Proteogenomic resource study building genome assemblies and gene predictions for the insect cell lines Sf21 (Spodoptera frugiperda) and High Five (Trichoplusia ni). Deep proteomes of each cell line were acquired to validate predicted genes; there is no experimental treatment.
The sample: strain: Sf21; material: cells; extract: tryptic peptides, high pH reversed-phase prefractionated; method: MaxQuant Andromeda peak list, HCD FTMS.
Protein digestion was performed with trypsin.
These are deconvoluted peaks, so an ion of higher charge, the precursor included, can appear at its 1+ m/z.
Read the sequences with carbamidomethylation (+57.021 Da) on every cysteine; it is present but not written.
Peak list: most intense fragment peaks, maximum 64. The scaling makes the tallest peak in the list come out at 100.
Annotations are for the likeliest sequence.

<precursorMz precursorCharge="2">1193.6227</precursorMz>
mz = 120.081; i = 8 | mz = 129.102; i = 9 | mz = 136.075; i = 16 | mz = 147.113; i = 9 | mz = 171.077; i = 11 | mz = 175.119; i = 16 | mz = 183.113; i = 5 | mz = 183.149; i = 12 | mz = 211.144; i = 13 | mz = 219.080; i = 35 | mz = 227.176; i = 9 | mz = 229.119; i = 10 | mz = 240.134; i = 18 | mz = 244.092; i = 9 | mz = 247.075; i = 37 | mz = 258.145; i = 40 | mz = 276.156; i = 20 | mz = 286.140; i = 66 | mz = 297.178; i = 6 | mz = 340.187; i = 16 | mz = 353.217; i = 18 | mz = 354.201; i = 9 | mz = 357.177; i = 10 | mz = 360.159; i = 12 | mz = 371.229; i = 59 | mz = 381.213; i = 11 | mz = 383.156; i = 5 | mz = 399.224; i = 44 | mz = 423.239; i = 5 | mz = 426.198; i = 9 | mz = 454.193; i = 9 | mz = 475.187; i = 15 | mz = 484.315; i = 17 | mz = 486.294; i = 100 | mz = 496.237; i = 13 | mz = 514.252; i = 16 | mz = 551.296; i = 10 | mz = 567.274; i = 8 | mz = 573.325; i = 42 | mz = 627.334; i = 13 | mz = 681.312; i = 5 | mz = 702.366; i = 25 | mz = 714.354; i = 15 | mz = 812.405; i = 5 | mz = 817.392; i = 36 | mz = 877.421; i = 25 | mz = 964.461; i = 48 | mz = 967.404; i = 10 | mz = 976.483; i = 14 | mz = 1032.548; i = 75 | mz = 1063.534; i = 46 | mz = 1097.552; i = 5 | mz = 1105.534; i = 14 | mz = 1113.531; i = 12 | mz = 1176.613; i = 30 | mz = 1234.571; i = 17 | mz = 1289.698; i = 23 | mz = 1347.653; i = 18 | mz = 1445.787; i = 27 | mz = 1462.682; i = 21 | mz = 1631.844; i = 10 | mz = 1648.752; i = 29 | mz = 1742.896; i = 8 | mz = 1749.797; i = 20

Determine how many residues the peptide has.
Residues: 22.

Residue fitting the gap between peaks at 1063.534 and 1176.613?
That is a gap of 113.079, so it matches leucine or isoleucine (L/I) (residue mass 113.084).

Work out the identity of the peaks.
* 147.113 = y_1 +K
* 276.156 = y_2 +E
* 486.294 = y_4 +PL
* 573.325 = y_5 +S
* 702.366 = y_6 +E
* 817.392 = y_7 +D
* 964.461 = y_8 +F
* 1063.534 = y_9 +V
* 1176.613 = y_10 +I
* 1289.698 = y_11 +L
* 1445.787 = y_13 +GV
* 1631.844 = y_15 +GE
* 229.119 = b_2 +LN(deam)
* 286.140 = b_3 +G
* 399.224 = b_4 +I
* 627.334 = b_6 +LD
* 812.405 = b_8 +QG
* 1097.552 = b_11 +EGV
* 129.102 = y_1-H2O
* 371.229 = y_3-H2O
* 1742.896 = y_16-NH3
* 381.213 = b_4-H2O
* 258.145 = a_3
* 183.149 = internal PL-CO
* 211.144 = internal PL
* 227.176 = internal IL
* 244.092 = internal DQ
* 340.187 = internal PLE
* 357.177 = internal LDQ
* 120.081 = immonium F

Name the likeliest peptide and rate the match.
LN(deam)GILDQGEGVLIVFDESPLEK - 95%